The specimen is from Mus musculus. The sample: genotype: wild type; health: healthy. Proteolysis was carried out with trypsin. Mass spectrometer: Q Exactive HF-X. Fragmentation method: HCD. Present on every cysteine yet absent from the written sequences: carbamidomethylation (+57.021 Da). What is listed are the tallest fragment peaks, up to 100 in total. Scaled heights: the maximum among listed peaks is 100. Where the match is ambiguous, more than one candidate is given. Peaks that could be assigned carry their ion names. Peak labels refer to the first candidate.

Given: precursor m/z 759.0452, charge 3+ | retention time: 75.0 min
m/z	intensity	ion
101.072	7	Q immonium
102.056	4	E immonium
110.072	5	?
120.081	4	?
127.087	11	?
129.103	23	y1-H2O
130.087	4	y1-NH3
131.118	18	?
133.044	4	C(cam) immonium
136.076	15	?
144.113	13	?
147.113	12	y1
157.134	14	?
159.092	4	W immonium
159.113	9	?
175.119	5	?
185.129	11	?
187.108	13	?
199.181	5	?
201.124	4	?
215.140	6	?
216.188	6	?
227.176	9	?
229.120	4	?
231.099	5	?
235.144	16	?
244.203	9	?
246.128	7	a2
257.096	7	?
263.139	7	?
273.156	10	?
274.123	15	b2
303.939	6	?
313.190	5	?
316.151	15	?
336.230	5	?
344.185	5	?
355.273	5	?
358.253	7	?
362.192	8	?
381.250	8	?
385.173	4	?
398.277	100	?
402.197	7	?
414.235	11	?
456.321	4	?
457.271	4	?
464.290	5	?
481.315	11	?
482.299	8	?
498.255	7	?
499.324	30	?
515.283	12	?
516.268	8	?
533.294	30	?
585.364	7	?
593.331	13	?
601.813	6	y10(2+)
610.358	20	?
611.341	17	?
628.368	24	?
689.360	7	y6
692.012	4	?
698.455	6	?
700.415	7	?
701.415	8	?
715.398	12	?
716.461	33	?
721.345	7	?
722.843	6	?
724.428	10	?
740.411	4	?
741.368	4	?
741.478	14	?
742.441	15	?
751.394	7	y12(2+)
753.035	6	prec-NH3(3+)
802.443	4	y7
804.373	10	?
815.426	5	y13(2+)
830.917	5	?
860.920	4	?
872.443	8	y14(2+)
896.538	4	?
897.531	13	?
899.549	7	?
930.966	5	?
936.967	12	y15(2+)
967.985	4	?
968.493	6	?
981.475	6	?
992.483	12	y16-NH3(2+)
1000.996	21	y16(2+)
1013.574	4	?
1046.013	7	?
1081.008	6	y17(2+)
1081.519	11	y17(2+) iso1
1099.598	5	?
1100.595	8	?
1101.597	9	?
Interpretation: LCQENQWLRDELANTQQK isolated at M+1 (0.90)
PTMs: only the fixed ones; Molecular formula: C95H152N30O33S; Calculated monoisotopic mass: 2273.0859 Da; Intensity explained: 19%; Backbone bonds with an ion: 10 of 17; Observed mass: 2274.114 Da (M+1 peak)